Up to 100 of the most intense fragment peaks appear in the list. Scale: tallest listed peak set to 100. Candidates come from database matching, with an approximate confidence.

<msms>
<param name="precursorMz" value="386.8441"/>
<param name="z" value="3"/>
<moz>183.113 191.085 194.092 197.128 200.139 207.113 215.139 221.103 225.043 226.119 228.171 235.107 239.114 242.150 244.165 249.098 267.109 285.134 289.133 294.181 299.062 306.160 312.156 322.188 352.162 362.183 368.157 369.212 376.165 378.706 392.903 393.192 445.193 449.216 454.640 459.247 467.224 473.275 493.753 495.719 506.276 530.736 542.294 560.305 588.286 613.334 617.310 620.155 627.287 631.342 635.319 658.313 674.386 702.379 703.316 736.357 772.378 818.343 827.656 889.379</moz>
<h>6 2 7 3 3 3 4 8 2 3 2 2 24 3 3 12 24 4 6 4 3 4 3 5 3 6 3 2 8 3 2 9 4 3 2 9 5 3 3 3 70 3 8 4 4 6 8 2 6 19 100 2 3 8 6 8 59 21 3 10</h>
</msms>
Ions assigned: 242.150 [a3], 322.188 [y2], 352.162 [y5++], 445.193 [y7++], 459.247 [y3], 495.719 [y8++], 588.286 [y4], 703.316 [y5], 818.343 [y6], 889.379 [y7]
Hits:
1) PATADDEHFR 0.90
Molecular formula: C49H71N15O18
Calculated monoisotopic mass: 1157.5102 Da
Cleavages seen: 7 of 9
Residues the ladder does not order: P1-A2, F9-R10

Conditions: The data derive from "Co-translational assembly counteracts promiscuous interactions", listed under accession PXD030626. Organism: Saccharomyces cerevisiae. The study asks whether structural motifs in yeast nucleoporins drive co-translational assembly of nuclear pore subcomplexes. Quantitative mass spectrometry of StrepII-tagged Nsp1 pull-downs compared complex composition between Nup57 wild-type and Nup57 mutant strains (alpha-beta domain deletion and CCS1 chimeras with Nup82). Experimental condition: material: affinity pull-down eluate. For digestion, trypsin was used. The instrument was Orbitrap Fusion Lumos. Processing: isotope clusters collapsed and converted to charge 1; other peaks left as measured.